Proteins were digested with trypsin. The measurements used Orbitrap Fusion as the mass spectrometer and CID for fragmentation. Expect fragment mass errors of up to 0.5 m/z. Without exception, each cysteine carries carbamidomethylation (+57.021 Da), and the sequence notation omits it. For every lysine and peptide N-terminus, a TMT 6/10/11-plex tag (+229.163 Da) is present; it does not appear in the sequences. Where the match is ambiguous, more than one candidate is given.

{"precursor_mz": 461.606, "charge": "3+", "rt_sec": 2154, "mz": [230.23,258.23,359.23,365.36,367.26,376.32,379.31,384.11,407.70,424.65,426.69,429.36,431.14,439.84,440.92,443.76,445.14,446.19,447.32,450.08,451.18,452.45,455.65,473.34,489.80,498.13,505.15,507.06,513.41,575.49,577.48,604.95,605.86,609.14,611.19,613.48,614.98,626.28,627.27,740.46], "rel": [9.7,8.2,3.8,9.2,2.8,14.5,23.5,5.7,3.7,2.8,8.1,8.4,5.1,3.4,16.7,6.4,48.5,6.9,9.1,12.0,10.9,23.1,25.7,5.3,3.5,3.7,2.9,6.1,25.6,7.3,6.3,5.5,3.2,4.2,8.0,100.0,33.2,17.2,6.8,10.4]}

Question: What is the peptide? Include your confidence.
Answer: ERIEYSK - 0.98

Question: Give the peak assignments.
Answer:
- y(1), 376.32
- y(3), 626.28
- b(2)(2+), 258.23
- b(4)(2+), 379.31
- precursor-H2O(3+), 455.65
- y(3) M+1, 627.27

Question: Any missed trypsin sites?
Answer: Yes, 1; the enzyme did not cut after R2.

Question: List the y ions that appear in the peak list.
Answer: y1 and y3.